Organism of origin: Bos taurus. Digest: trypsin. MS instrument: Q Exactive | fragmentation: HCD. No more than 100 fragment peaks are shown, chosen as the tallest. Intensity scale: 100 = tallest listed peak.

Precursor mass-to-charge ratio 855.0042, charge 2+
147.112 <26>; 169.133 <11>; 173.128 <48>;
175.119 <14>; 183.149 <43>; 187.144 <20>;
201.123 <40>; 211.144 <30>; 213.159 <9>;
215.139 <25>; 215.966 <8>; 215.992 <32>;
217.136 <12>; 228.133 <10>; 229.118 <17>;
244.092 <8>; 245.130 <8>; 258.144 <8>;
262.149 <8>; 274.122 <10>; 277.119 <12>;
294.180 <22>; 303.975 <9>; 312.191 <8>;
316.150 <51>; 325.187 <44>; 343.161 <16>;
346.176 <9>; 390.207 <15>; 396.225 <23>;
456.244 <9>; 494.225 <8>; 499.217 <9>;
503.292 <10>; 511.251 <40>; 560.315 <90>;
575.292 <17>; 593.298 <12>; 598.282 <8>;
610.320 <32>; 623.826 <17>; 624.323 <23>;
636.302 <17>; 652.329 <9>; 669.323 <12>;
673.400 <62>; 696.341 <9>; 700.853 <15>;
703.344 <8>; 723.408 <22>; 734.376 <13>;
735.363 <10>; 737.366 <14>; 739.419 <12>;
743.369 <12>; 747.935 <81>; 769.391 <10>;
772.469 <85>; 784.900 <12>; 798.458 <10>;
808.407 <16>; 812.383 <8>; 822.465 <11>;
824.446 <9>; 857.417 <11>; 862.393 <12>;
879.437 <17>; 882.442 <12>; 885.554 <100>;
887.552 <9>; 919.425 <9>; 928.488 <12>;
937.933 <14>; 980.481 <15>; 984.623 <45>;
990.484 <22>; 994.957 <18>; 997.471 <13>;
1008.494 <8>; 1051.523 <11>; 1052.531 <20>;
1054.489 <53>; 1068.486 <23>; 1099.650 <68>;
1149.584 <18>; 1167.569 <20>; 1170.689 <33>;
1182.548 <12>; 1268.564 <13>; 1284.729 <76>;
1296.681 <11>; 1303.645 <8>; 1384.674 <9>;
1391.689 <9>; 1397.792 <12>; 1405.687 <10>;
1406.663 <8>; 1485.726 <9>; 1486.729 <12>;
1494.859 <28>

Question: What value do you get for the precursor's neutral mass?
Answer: It is 1707.994 Da, since (m/z − 1.00728) × 2 gives that value.

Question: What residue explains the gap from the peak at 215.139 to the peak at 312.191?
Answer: The match is proline (P): gap 97.052, residue mass 97.053.

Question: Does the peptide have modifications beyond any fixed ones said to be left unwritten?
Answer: Modifications to report: none.

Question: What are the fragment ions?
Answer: 175.119 [y1] | 262.149 [y2] | 390.207 [y3] | 503.292 [y4] | 560.315 [y5] | 673.400 [y6] | 772.469 [y7] | 885.554 [y8] | 984.623 [y9] | 1099.650 [y10] | 1170.689 [y11] | 1284.729 [y12] | 1397.792 [y13] | 1494.859 [y14] | 747.935 [y14++] | 798.458 [y15++] | 215.139 [b2] | 312.191 [b3] | 824.446 [b8] | 739.419 [y14-NH3++] | 294.180 [b3-H2O] | 187.144 [a2] | 325.187 [internal PLN] | 396.225 [internal PLNA] | 511.251 [internal PLNAD] | 610.320 [internal PLNADV]

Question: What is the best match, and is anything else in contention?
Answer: ITPLNADVIVLGLQSR - secure, 99%
Probably mixed in: SLDLFNC[+57.0215]EVTNLNDYRESVFK (3+), giving 147.112 [y1] | 201.123 [b2] | 316.150 [b3] | 928.488 [y7] | 1406.663 [b12] | 1485.726 [y12]